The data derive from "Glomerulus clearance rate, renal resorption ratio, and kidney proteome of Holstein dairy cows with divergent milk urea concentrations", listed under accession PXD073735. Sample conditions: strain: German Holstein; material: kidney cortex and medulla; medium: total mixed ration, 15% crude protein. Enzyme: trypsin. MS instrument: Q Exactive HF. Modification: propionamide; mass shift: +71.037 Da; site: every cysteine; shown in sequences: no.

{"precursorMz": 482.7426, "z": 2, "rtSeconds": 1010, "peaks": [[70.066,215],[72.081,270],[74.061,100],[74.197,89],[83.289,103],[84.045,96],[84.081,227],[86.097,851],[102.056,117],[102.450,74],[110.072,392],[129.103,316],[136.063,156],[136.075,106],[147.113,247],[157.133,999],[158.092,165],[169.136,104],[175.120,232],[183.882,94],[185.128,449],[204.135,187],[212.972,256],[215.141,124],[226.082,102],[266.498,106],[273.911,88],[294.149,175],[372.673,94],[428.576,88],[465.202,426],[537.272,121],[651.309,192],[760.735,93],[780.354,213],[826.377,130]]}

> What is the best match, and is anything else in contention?
ALENSGVM[Oxidation]K [firm]

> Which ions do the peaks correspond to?
- imm V, 72.081
- imm E-H2O, 84.045
- imm K-NH3, 84.081
- imm L/I, 86.097
- imm E, 102.056
- y1-H2O+, 129.103
- y1+, 147.113
- a2+, 157.133
- b2+, 185.128
- y2+, 294.149
- y5+, 537.272
- y6+, 651.309
- y7+, 780.354

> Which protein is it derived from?
Proline dehydrogenase 1, mitochondrial (PRODH, Q148G5), residues 558 to 566 (other genes whose proteins hold it: 1).

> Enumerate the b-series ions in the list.
b2.

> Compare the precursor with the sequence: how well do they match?
theoretical_mz=482.7420; error=+1.2 ppm.

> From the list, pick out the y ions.
y1, y2, y5, y6 and y7.